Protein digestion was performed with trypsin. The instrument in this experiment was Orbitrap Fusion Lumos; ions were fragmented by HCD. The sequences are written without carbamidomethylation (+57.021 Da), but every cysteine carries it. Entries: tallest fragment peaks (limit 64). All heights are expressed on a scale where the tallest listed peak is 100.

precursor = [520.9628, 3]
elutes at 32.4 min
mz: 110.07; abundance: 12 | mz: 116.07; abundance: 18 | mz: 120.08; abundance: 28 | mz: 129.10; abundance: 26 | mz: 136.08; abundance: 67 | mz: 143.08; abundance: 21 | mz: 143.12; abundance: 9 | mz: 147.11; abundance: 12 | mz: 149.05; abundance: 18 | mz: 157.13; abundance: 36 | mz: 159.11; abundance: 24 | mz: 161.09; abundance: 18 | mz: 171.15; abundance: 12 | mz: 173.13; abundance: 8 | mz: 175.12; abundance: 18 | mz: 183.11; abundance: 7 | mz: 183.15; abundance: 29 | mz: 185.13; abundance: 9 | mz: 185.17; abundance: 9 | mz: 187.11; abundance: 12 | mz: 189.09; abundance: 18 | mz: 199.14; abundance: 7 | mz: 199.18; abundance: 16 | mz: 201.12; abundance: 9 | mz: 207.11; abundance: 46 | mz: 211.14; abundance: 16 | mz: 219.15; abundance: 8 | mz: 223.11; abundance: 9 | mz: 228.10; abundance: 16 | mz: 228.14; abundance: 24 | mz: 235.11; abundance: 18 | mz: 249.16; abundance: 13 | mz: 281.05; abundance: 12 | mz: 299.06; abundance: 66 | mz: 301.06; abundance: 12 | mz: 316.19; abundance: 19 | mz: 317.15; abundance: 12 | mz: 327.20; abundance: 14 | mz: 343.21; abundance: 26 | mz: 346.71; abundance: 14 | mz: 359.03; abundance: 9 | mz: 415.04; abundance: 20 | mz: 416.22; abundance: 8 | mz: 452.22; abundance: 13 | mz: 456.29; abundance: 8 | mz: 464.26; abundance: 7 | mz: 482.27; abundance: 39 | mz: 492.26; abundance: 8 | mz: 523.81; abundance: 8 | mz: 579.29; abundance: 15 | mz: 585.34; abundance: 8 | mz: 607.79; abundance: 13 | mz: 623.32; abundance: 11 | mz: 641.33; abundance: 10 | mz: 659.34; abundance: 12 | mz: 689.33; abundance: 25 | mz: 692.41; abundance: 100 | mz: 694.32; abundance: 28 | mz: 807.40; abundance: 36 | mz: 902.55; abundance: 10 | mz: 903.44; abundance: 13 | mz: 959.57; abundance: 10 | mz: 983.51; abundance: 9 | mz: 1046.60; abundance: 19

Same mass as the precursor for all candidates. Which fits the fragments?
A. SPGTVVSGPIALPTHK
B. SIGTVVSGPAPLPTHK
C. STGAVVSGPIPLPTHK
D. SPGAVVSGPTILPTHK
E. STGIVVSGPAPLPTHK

Candidate C.

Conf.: very strong, 99%
What each peak is:
m/z 692.41: y6
m/z 482.27: y4
m/z 129.10: y1-H2O
m/z 228.14: internal-GAV
m/z 1046.60: y10
m/z 161.09: a2
m/z 189.09: b2
m/z 228.10: b3-H2O
m/z 346.71: y6++
m/z 327.20: internal-GAVV
m/z 110.07: imm. H
m/z 659.34: b8
m/z 147.11: y1
m/z 317.15: b4
m/z 902.55: y8
m/z 641.33: b8-H2O
m/z 959.57: y9
m/z 416.22: b5
m/z 523.81: y10++
m/z 464.26: y4-H2O